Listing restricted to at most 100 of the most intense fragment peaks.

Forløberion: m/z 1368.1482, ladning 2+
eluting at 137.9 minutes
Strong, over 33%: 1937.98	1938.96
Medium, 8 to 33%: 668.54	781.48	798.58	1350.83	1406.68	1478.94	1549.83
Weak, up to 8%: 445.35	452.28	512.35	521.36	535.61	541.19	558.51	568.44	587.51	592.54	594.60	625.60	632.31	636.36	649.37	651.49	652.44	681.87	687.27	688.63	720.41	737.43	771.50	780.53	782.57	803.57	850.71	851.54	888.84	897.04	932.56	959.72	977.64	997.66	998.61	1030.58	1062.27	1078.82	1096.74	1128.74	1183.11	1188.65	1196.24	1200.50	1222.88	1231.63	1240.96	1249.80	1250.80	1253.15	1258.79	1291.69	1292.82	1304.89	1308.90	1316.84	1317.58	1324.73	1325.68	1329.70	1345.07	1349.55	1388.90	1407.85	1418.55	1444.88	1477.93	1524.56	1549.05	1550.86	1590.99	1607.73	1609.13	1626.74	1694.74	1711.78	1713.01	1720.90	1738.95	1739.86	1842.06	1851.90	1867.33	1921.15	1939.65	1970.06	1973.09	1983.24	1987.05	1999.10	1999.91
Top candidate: QLSQEVIPEYAADYMFITDYNPK
How sure: very strong
Mass error: -0.7 ppm; Backbone bonds with an ion: 9 of 22; Protein's organism: Bacillus subtilis; Residues whose order the peaks leave open: Q1-I7, P8-E9, Y10-A11, F16-I17, T18-D19, Y20-K23
Fragment ions: 521.36 y4; 558.51 a5; 568.44 b5-H2O; 668.54 b6-NH3; 780.53 b7-H2O; 781.48 b7-NH3; 782.57 b7-NH3 iso1; 798.58 b7; 997.66 y8; 998.61 y8 iso1; 1128.74 y9; 1258.79 b11; 1291.69 y10; 1292.82 y10 iso1; 1329.70 b12; 1388.90 y11-H2O; 1406.68 y11; 1407.85 y11 iso1; 1444.88 b13; 1477.93 y12; 1607.73 b14; 1711.78 y14; 1937.98 y16; 1999.10 b17; 1999.91 b17 iso1

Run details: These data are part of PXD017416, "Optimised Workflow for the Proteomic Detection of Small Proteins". Organism: Bacillus subtilis subsp. subtilis str. 168. Recorded for this sample: strain: 168 trp+; material: cells; extract: Lys-C digest; method: LTQ Orbitrap Elite, CID. Fragmentation mode: CID. Low-resolution MS/MS; allow 0.5 m/z on fragment masses.